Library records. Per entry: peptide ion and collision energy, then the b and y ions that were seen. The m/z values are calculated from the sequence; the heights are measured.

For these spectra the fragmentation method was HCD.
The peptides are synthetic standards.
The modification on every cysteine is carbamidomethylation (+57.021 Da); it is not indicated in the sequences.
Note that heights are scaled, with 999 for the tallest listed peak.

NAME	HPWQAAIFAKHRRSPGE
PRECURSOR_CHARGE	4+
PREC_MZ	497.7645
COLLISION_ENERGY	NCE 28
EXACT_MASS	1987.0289
         m/z    rel. int.   Annotation
      148.06          357           y1
      205.08           71           y2
      235.12          143           b2
      275.13          143         b4²⁺
      310.65          107         b5²⁺
      346.17           36         b6²⁺
      395.55          107        y10³⁺
      433.24           71        y11³⁺
      456.92           36        y12³⁺
      483.77           36         y8²⁺
      519.28          214         y9²⁺
      549.26          143           b4
      592.82          999        y10²⁺
      617.66          143        y16³⁺
      620.29          178           b5
      649.36          714        y11²⁺
      684.88          357        y12²⁺
      691.33          178           b6
      720.40          250        y13²⁺
      784.43           36        y14²⁺

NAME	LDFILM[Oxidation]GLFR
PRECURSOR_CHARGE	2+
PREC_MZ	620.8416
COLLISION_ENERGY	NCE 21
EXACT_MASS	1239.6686
         m/z    rel. int.   Annotation
      175.12          110           y1
      229.12          230           b2
      322.19          250           y2
      376.19          519           b3
      376.71           30         y6²⁺
      433.25           40         y7²⁺
      435.27           60           y3
      489.27          390           b4
      492.29          320           y4
      506.79          639         y8²⁺
      564.30           40         y9²⁺
      602.35          110           b5
      639.33          519           y5
      749.39          110           b6
      752.41          999           y6
      806.41           50           b7
      865.50          320           y7
      919.50          110           b8
     1012.56          190           y8
     1066.56           50           b9
     1127.59          110           y9

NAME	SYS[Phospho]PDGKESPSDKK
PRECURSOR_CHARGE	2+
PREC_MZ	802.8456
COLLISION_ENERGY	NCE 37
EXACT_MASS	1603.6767
         m/z    rel. int.   Annotation
      147.11          300           y1
      251.10          100           b2
      275.21          969           y2
      390.23           90           y3
      418.10          150           b3
      477.27           80           y4
      488.26          190         y9²⁺
      545.77          150        y10²⁺
      574.32          589           y5
      594.30          999        y11²⁺
      661.35          519           y6
      790.39          370           y7
      918.49          160           y8
      975.51          599           y9
     1090.54          360          y10
     1187.59          869          y11

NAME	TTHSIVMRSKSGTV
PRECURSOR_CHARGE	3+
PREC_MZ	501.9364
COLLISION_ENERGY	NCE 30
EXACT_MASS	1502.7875
         m/z    rel. int.   Annotation
      110.07          190       imm(H)
      118.09           79           y1
      203.10          190           b2
      219.13           48           y2
      340.16           95           b3
      482.77           79         y9²⁺
      539.31          111        y10²⁺
      582.82          761        y11²⁺
      643.34           79        b12²⁺
      651.35          999        y12²⁺
      693.86           48        b13²⁺
      701.88           79        y13²⁺
      865.46           32           y8
      964.52           63           y9
     1164.64           32          y11

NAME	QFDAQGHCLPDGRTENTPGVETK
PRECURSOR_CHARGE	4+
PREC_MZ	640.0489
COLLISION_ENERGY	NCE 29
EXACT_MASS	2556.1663
         m/z    rel. int.   Annotation
      147.11           60           y1
      248.16          179           y2
      276.13           30           b2
      315.68           75         y6²⁺
      377.20           30           y3
      472.69           15         b8²⁺
      500.91          134        y14³⁺
      533.29           30           y5
      630.35          209           y6
      635.27           30        b11²⁺
      637.64           89        y17³⁺
      644.83          507        y12²⁺
      656.65          239        y18³⁺
      699.33           75        y19³⁺
      702.34           75        y13²⁺
      723.01          194        y20³⁺
      750.87          999        y14²⁺
      761.35          418        y21³⁺
      807.41          179        y15²⁺
      810.38          134        y22³⁺
      887.43          194        y16²⁺
      984.47           45        y18²⁺
     1041.46           60        b19²⁺

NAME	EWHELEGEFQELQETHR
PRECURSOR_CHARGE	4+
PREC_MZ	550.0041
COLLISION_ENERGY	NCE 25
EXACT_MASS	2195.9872
         m/z    rel. int.   Annotation
      175.12           40           y1
      271.64           20         y4²⁺
      312.18           50           y2
      335.67           60         y5²⁺
      347.51           40         y8³⁺
      348.16           10         b5²⁺
      392.21          150         y6²⁺
      396.53          350         y9³⁺
      412.68           40         b6²⁺
      413.23           90           y3
      441.19           10         b7²⁺
      453.19           20           b3
      456.73          330         y7²⁺
      458.55           40        y11³⁺
      505.71           40         b8²⁺
      520.76          450         y8²⁺
      542.27          150           y4
      579.25           20         b9²⁺
      582.23           50           b4
      594.29          999         y9²⁺
      627.96           40        y15³⁺
      643.28           30        b10²⁺
      658.82          160        y10²⁺
      670.33          180           y5
      687.33          759        y11²⁺
      689.99           20        y16³⁺
      695.31           70           b5
      707.80           60        b11²⁺
      751.85          120        y12²⁺
      783.41           90           y6
      824.36           60           b6
      881.38           40           b7
      912.45           80           y7
     1010.42           80           b8
     1157.49           10           b9